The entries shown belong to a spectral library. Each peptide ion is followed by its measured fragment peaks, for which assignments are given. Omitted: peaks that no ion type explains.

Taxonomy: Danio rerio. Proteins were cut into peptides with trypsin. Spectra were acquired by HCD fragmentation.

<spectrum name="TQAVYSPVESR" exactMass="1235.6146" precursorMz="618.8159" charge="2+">
<MZ>136.076 143.118 158.093 169.134 171.113 175.119 185.092 197.129 200.104 202.119 212.103 213.088 230.114 251.103 262.151 283.140 284.124 294.162 299.173 301.151 326.171 372.224 374.168 382.208 383.193 391.194 400.219 413.205 559.287 570.289 587.316 656.342 657.321 674.348 819.400 820.390 837.411 918.466 936.480 989.502 1007.517 1118.550</MZ>
<rel_int>6.0 2.3 1.7 1.2 1.7 6.3 1.3 1.2 2.0 5.4 5.1 2.2 73.5 1.2 14.9 3.9 6.2 1.9 1.7 57.0 2.7 4.7 1.1 1.2 2.0 1.9 5.4 1.9 3.1 5.0 23.2 1.2 2.6 35.5 2.8 2.0 92.2 1.0 45.1 2.3 100.0 4.6</rel_int>
<ann>"Y immonium" "internal AV-CO" "y_1-NH3" "internal PV-CO" "internal AV" "y_1" "internal SP" "internal PV" "internal QA" "a_2" "b_2-H2O" "b_2-NH3" "b_2" "internal YS" "y_2" "b_3-H2O" "b_3-NH3" "y_5(2+)" "internal QAV" "b_3" "internal PVE" "a_4" "y_3-NH3" "b_4-H2O" "b_4-NH3" "y_3" "b_4" "internal SPVE" "y_10-H2O(2+)" "y_5-NH3" "y_5" "y_6-H2O" "y_6-NH3" "y_6" "y_7-H2O" "y_7-NH3" "y_7" "y_8-H2O" "y_8" "y_9-H2O" "y_9" "y_10-NH3"</ann>
</spectrum>
Confidence in the match: near certain, 99%

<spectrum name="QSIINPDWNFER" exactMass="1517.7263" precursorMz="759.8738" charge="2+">
<MZ>159.092 173.129 175.120 183.113 188.104 198.088 199.072 201.124 212.104 216.099 228.135 273.135 301.131 301.188 304.163 311.172 312.156 329.183 424.256 442.268 451.230 482.222 538.301 565.275 750.868 751.356 866.381 946.411 963.435 1060.452 1077.478 1190.562 1303.648 1390.684</MZ>
<rel_int>15.0 4.5 15.8 3.6 7.0 24.1 4.8 3.2 3.2 22.9 6.3 7.3 7.2 2.9 3.0 31.3 4.2 22.9 4.2 3.1 3.2 7.5 7.5 6.6 13.3 48.4 9.3 4.8 100.0 7.5 61.9 46.6 14.4 6.1</rel_int>
<ann>"W immonium" "internal SI-CO" "y_1" "internal SI-H2O" "a_2" "b_2-H2O" "b_2-NH3" "internal SI" "internal NP" "b_2" "internal IN" "internal WN-CO" "internal WN" "a_3" "y_2" "b_3-H2O" "b_3-NH3" "b_3" "b_4-H2O" "b_4" "y_3" "y_7(2+)" "b_5-H2O" "y_4" "parent-H2O(2+)" "y_5" "y_6" "y_7-NH3" "y_7" "y_8-NH3" "y_8" "y_9" "y_10" "y_11"</ann>
</spectrum>
Confidence in the match: near certain, 99%

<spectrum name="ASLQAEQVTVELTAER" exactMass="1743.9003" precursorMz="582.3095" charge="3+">
<MZ>155.082 159.077 173.092 173.129 175.119 183.113 197.129 200.104 201.088 201.124 215.139 229.119 240.099 242.150 254.151 258.109 287.136 304.162 311.172 329.146 329.183 358.173 375.200 382.209 400.220 428.215 457.206 458.235 459.220 471.257 476.247 571.323 572.305 589.332 600.299 700.364 710.347 718.375 728.359 799.431 817.443 827.427 900.479 910.465 918.491 928.478 999.547 1017.560</MZ>
<rel_int>3.6 6.6 5.8 26.6 27.7 7.2 3.6 3.5 6.5 21.2 7.4 9.2 4.9 12.5 16.3 5.7 5.5 8.5 7.8 12.8 6.1 4.7 20.6 5.7 14.1 3.1 3.7 3.2 3.2 9.3 55.2 3.5 3.1 56.2 13.1 16.9 6.0 100.0 20.2 4.1 54.6 9.0 6.1 10.3 48.4 4.6 3.4 9.6</rel_int>
<ann>"internal TA-H2O" "b_2" "internal TA" "internal SL-CO" "y_1" "internal SL-H2O" "internal LT-H2O" "internal QA" "internal AE" "internal SL" "internal LT" "internal VE" "internal EQ-H2O" "internal LQ" "b_3-H2O" "internal EQ" "y_2-NH3" "y_2" "internal SLQ-H2O" "internal QAE" "internal SLQ" "y_3-NH3" "y_3" "b_4-H2O" "b_4" "internal AEQV" "internal QAEQ" "y_4-H2O" "y_4-NH3" "b_5" "y_4" "y_5-H2O" "y_5-NH3" "y_5" "b_6" "y_6-H2O" "b_7-H2O" "y_6" "b_7" "y_7-H2O" "y_7" "b_8" "y_8-H2O" "b_9-H2O" "y_8" "b_9" "y_9-H2O" "y_9"</ann>
</spectrum>
Confidence in the match: near certain, 99%

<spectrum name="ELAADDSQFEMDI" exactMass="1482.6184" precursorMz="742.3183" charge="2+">
<MZ>215.140 216.099 219.080 225.124 229.119 243.135 247.075 247.130 249.124 258.109 277.119 296.161 302.099 313.115 314.172 331.126 358.108 367.199 373.135 376.119 378.171 446.152 482.226 523.188 597.252 615.263 684.285 702.297 812.344 830.355 959.412 977.425 1106.464</MZ>
<rel_int>46.4 10.5 11.4 10.0 19.6 27.3 52.2 100.0 15.7 14.6 44.7 28.6 10.5 8.4 16.4 8.1 14.9 16.7 15.2 6.6 14.3 6.8 12.7 9.2 13.4 9.4 17.8 6.9 13.2 28.6 14.6 16.1 8.9</rel_int>
<ann>"a_2" "internal SQ" "internal MD-CO" "b_2-H2O" "y_2-H2O" "b_2" "internal MD" "y_2" "internal FE-CO" "internal AAD" "internal FE" "b_3-H2O" "internal ADD" "internal DSQ-H2O" "b_3" "internal DSQ" "internal EMD-H2O" "b_4-H2O" "internal AADD" "internal EMD" "y_3" "internal DDSQ" "b_5-H2O" "internal FEMD" "b_6-H2O" "b_6" "b_7-H2O" "b_7" "b_8-H2O" "b_8" "b_9-H2O" "b_9" "b_10"</ann>
</spectrum>
Confidence in the match: near certain, 99%